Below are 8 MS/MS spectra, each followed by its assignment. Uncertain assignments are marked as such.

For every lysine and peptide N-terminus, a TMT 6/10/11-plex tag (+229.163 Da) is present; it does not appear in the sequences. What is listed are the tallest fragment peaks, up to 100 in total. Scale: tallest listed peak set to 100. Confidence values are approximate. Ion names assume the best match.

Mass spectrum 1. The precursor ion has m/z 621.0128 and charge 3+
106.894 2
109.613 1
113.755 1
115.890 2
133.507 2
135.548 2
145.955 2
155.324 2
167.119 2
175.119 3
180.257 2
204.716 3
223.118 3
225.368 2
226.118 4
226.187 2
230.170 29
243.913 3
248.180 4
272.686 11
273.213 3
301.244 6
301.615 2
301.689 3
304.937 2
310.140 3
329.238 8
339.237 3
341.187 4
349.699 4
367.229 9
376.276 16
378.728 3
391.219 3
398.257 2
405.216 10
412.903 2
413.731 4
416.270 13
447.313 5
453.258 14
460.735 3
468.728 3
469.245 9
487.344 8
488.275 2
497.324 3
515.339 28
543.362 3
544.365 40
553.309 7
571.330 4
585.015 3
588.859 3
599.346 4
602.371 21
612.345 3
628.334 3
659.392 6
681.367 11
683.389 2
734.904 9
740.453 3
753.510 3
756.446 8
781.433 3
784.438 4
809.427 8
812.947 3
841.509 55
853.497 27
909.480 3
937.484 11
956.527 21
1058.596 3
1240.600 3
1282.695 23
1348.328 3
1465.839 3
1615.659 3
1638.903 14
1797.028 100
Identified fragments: 376.28 (y1 +K); 602.37 (y3 +PE); 301.69 (y3(2+)); 453.26 (y5(2+) +M[Oxidation]R); 329.24 (b1 +V); 416.27 (b2 +S); 515.34 (b3 +V); 740.45 (b5 +PQ); 956.53 (b7 +TD); 841.51 (y5-64); 1282.70 (y9-64); 398.26 (b2-18); 497.32 (b3-18); 301.24 (a1); 487.34 (a3); 230.17 (cleaved tag)
Candidates: {"VSVPQTDM[Oxidation]RPEK": "99%"}
Modified residues: oxidation on M8; Molecular formula: C74[13C]8H139N19[15N]2O25S; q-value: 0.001; Stretches of unproven order: P4-Q5, T6-D7, M8-R9, P10-E11

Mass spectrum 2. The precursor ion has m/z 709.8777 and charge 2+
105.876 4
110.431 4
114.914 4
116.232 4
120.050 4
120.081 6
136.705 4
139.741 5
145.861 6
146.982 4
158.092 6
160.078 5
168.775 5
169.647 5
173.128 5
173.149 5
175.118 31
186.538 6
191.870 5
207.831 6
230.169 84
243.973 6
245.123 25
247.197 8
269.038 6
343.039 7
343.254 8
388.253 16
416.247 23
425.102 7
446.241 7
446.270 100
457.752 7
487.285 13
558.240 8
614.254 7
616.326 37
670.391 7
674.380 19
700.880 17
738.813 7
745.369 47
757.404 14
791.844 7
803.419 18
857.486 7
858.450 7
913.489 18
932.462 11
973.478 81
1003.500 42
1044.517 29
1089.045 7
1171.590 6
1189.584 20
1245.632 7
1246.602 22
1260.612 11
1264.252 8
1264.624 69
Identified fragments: 175.12 (y1 +R); 446.27 (y4 +ALS); 674.38 (y6 +LD); 803.42 (y7 +E); 932.46 (y8 +E); 1003.50 (y9 +A); 416.25 (b1 +W); 487.29 (b2 +A); 616.33 (b3 +E); 745.37 (b4 +E); 858.45 (b5 +L); 973.48 (b6 +D); 1044.52 (b7 +A); 158.09 (y1-17); 245.12 (y2-17); 388.25 (a1); 230.17 (cleaved tag)
Candidates: {"WAEELDALSR": "99%"}
Modified residues: only the fixed ones; Molecular formula: C60[13C]4H100N15[15N]O20; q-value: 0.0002; Stretches of unproven order: L8-S9

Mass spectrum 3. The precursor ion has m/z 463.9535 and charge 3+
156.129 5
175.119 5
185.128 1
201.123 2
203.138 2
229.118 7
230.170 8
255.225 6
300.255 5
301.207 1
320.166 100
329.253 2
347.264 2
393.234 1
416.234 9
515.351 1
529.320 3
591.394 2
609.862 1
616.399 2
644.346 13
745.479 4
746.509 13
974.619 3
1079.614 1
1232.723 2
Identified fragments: 175.12 (y1 +R); 746.51 (y4 +LTK); 974.62 (y6 +ID); 301.21 (b1 +A); 416.23 (b2 +D); 529.32 (b3 +I); 644.35 (b4 +D); 515.35 (y2-17); 616.40 (y3-17); 230.17 (cleaved tag)
Candidates: {"ADIDLTKR": "75%", "ADLDITKR": "25%"}
Mass alone cannot separate the I and L versions.

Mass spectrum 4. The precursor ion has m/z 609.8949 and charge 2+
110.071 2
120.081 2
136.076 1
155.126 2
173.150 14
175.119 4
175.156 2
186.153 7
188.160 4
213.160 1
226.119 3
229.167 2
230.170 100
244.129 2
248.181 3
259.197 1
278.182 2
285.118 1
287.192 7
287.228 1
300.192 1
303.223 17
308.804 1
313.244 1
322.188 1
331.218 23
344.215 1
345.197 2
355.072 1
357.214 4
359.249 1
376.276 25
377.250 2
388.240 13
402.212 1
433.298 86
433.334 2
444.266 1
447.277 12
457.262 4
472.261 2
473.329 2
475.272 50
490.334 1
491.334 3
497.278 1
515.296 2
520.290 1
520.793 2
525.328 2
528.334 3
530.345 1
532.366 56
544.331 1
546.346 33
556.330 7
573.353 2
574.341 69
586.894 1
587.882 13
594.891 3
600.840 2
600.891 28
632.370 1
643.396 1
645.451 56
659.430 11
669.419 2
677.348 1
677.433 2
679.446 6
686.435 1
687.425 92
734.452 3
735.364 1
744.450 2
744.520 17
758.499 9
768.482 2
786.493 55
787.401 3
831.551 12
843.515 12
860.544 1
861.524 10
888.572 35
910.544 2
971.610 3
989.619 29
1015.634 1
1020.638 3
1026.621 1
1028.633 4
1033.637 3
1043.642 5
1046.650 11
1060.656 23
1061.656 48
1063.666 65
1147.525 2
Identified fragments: 376.28 (y1 +K); 433.30 (y2 +G); 532.37 (y3 +V); 645.45 (y4 +L); 744.52 (y5 +V); 831.55 (y6 +S); 888.57 (y7 +G); 331.22 (b1 +T); 388.24 (b2 +G); 475.27 (b3 +S); 574.34 (b4 +V); 687.43 (b5 +L); 786.49 (b6 +V); 843.52 (b7 +G); 359.25 (y1-17); 457.26 (b3-18); 556.33 (b4-18); 669.42 (b5-18); 768.48 (b6-18); 303.22 (a1); 447.28 (a3); 546.35 (a4); 659.43 (a5); 758.50 (a6); 600.89 (p-18(2+)); 213.16 (internal-VL); 226.12 (internal-GSV-18); 244.13 (internal-GSV); 300.19 (internal-SVL); 357.21 (internal-GSVL); 230.17 (cleaved tag)
Candidates: {"TGSVLVGK": "99%"}
Modified residues: only the fixed ones; Molecular formula: C49[13C]8H101N11[15N]2O15; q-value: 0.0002; Stretches of unproven order: none

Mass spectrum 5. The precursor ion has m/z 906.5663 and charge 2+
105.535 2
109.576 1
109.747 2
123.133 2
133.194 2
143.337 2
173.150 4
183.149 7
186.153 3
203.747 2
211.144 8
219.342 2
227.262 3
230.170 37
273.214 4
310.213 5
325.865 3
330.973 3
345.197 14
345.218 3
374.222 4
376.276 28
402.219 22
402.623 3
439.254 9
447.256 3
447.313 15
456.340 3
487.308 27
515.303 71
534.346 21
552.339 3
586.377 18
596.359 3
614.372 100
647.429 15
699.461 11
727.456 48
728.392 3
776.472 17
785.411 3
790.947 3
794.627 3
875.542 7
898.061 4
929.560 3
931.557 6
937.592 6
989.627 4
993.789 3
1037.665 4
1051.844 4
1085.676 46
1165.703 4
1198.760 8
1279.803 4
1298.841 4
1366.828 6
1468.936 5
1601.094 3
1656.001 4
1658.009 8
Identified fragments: 376.28 (y1 +K); 447.31 (y2 +A); 534.35 (y3 +S); 647.43 (y4 +L); 776.47 (y5 +E); 875.54 (y6 +V); 1085.68 (y8 +PL); 1198.76 (y9 +I); 345.20 (b1 +D); 402.22 (b2 +G); 515.30 (b3 +L); 614.37 (b4 +V); 727.46 (b5 +I); 937.59 (b7 +PL); 1165.70 (b9 +VE); 596.36 (b4-18); 374.22 (a2); 487.31 (a3); 586.38 (a4); 699.46 (a5); 898.06 (p-17(2+)); 183.15 (internal-IP-28); 211.14 (internal-IP); 310.21 (internal-VIP); 439.25 (internal-PLVE); 552.34 (internal-PLVEL); 230.17 (cleaved tag)
Candidates: {"DGLVIPLVELSAK": "99%"}
Modified residues: only the fixed ones; Molecular formula: C78[13C]8H148N16[15N]2O23; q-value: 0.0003; Stretches of unproven order: P6-L7

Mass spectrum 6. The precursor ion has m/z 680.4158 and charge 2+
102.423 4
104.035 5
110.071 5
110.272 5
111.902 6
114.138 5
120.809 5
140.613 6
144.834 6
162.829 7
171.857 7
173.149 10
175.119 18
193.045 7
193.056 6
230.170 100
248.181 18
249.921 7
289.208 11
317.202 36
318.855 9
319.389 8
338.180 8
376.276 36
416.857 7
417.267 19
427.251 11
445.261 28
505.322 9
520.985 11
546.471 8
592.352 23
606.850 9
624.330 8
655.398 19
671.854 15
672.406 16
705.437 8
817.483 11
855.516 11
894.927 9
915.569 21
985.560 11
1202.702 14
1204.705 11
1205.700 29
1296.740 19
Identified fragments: 376.28 (y1 +K); 505.32 (y2 +E); 592.35 (y3 +S); 705.44 (y4 +I); 915.57 (y6 +PL); 317.20 (b1 +S); 445.26 (b2 +Q); 655.40 (b4 +PL); 855.52 (b6 +IS); 427.25 (b2-18); 289.21 (a1); 417.27 (a2); 230.17 (cleaved tag)
Candidates: {"SQPLISEK": "99%"}
Modified residues: only the fixed ones; Molecular formula: C55[13C]8H108N12[15N]2O18; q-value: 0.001; Stretches of unproven order: P3-L4

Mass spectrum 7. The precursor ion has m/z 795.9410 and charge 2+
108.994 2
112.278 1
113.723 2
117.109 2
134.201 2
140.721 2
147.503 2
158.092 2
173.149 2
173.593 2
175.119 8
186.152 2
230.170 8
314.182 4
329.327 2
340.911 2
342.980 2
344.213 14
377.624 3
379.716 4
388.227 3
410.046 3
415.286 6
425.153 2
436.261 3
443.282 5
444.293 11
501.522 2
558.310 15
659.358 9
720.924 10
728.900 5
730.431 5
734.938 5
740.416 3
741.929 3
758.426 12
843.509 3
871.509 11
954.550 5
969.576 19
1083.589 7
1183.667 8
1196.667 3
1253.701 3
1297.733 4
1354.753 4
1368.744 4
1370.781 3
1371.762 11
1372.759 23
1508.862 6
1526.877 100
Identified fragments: 175.12 (y1 +R); 444.29 (y4 +LGV); 344.21 (b1 +N); 443.28 (b2 +V); 558.31 (b3 +D); 659.36 (b4 +T); 758.43 (b5 +V); 871.51 (b6 +L); 158.09 (y1-17); 314.18 (y3-17); 969.58 (y9-64); 1183.67 (y11-64); 740.42 (b5-18); 954.55 (b7-64); 1083.59 (b8-64); 1196.67 (b9-64); 1253.70 (b10-64); 415.29 (a2); 730.43 (a5); 843.51 (a6); 230.17 (cleaved tag)
Candidates: {"NVDTVLM[Oxidation]ELGVR": "99%"}
Modified residues: oxidation on M7; Molecular formula: C65[13C]4H120N17[15N]O22S; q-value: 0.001; Stretches of unproven order: M7-E8, L9-V11

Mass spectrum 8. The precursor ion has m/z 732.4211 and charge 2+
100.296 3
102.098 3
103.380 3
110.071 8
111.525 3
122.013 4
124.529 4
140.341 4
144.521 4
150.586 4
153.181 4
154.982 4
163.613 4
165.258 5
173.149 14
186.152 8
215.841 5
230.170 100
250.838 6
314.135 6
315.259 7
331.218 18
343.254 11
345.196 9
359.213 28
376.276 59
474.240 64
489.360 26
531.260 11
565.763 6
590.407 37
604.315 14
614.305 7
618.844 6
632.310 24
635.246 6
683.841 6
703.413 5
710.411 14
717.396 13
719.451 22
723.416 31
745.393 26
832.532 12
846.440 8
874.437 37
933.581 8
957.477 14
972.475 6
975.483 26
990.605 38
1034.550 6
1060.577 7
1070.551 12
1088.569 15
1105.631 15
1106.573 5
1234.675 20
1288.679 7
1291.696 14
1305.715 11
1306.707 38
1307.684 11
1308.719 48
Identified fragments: 376.28 (y1 +K); 489.36 (y2 +L); 590.41 (y3 +T); 719.45 (y4 +E); 832.53 (y5 +L); 933.58 (y6 +T); 990.61 (y7 +G); 1105.63 (y8 +D); 359.21 (b1 +E); 474.24 (b2 +D); 531.26 (b3 +G); 632.31 (b4 +T); 745.39 (b5 +L); 874.44 (b6 +E); 975.48 (b7 +T); 1088.57 (b8 +L); 614.31 (b4-18); 957.48 (b7-18); 1070.55 (b8-18); 331.22 (a1); 604.32 (a4); 717.40 (a5); 846.44 (a6); 1060.58 (a8); 723.42 (p-18(2+)); 230.17 (cleaved tag)
Candidates: {"EDGTLETLK": "99%"}
Modified residues: only the fixed ones; Molecular formula: C58[13C]8H112N12[15N]2O22; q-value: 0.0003; Stretches of unproven order: none

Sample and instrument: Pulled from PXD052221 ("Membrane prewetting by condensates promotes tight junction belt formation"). The material is from Canis lupus familiaris. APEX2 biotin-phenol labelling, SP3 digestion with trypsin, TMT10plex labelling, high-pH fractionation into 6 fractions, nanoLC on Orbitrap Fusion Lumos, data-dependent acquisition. Enzymatic digestion was performed using trypsin. Run on Orbitrap Fusion Lumos.